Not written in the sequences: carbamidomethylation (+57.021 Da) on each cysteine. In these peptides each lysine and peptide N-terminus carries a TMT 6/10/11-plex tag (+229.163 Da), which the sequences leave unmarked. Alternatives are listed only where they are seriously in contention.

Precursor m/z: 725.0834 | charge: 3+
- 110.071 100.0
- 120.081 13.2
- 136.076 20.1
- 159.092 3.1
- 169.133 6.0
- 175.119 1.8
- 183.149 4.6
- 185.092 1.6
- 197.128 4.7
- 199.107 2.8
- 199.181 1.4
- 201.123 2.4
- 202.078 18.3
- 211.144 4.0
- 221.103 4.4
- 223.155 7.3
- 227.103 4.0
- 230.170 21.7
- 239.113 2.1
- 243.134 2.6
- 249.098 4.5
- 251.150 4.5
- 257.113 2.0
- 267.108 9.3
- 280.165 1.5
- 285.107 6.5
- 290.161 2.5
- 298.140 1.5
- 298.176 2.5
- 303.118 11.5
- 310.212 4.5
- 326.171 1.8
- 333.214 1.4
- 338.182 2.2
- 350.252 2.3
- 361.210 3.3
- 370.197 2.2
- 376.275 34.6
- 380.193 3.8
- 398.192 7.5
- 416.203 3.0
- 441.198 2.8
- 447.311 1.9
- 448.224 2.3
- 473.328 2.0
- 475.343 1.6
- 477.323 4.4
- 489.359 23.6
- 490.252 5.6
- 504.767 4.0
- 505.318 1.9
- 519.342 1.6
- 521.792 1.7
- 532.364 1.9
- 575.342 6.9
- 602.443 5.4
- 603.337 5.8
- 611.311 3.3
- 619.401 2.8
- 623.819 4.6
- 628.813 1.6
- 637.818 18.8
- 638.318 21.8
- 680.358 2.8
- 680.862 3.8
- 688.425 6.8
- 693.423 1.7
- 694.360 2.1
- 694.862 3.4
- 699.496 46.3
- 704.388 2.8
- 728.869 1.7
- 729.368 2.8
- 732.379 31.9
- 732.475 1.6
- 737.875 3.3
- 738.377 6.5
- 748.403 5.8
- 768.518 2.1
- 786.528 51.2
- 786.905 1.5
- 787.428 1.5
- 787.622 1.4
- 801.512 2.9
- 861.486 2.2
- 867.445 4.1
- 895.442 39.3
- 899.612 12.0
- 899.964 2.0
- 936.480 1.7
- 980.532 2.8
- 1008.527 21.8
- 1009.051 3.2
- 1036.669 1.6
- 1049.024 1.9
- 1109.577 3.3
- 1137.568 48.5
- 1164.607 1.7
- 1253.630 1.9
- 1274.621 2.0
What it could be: {"MELEYIEHLSPILK": "50%", "MELEYIEHISPILK": "50%"}
Leucine and isoleucine cannot be told apart here.
Neutral mass: 2172.228 Da
Peak identities for the first candidate: 110.071: imm(H); 136.076: imm(Y); 183.149: int. PI-CO; 185.092: int. SP; 201.123: int. LS; 211.144: int. PI; 223.155: int. HL-CO; 230.170: intact tag; 239.113: int. EH-CO; 243.134: int. EL; 249.098: int. EH-H2O; 251.150: int. HL; 267.108: int. EH; 280.165: int. LSP-H2O; 298.176: int. LSP; 333.214: a1; 338.182: int. HLS; 350.252: y4++; 361.210: b1; 376.275: y1; 380.193: int. IEH; 489.359: y2; 490.252: b2; 575.342: a3; 602.443: y3; 603.337: b3; 628.813: b8-H2O++; 637.818: b8++; 638.318: b8++ M+1; 694.360: b9++; 694.862: b9++ M+1; 699.496: y4; 704.388: a4; 728.869: b10-H2O++; 729.368: b10-H2O++ M+1; 732.379: b4; 737.875: b10++; 768.518: y5-H2O; 786.528: y5; 867.445: a5; 895.442: b5; 899.612: y6; 980.532: a6; 1008.527: b6; 1036.669: y7; 1109.577: a7; 1137.568: b7; 1274.621: b8

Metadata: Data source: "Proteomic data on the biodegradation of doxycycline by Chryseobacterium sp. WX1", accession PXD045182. The biological material was derived from Chryseobacterium sp. P567. Recorded for this sample: strain: WX1; material: cells; time: 24 h; medium: doxycycline degradation medium. The protease used was trypsin. These are HCD spectra acquired on Orbitrap Exploris 480.